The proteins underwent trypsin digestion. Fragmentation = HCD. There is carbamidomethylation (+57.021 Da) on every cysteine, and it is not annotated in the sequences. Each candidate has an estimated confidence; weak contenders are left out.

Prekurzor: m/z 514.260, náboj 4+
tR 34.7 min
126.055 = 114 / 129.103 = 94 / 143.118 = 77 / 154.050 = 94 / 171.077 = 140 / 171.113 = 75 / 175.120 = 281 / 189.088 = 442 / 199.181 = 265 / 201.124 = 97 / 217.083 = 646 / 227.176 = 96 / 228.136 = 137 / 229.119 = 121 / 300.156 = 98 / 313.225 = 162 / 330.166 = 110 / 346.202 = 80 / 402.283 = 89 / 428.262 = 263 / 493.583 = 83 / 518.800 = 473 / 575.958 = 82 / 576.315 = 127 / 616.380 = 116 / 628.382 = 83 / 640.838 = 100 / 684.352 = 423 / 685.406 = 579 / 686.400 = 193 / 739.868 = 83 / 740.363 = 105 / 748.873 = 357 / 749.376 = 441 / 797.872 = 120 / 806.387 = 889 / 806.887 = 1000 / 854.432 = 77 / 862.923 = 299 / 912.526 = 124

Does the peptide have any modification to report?
No, there is none to report.

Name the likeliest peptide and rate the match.
SEILDESEDYRDTVVKR
Confidence: 0.99

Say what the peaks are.
y1 175.120, a2 189.088, internal IL-CO 199.181, internal TV 201.124, b2 217.083, internal IL 227.176, internal LD 229.119, b3 330.166, y8^3 346.202, y3 402.283, y7-H2O^2 428.262, y8^2 518.800, y9^2 576.315, y10^2 640.838, y11^2 684.352, y12-H2O^2 739.868, y12-NH3^2 740.363, y12^2 748.873, y12^2 iso1 749.376, y13-NH3^2 797.872, y13^2 806.387, y13^2 iso1 806.887, y14^2 862.923

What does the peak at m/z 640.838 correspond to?
The peak at m/z 640.838 is the ion y10^2, which here means the last 10 residues (EDYRDTVVKR), charge 2+.

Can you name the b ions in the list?
b2 and b3.

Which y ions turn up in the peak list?
y1, y3, y8, y9, y10, y11, y12, y13 and y14.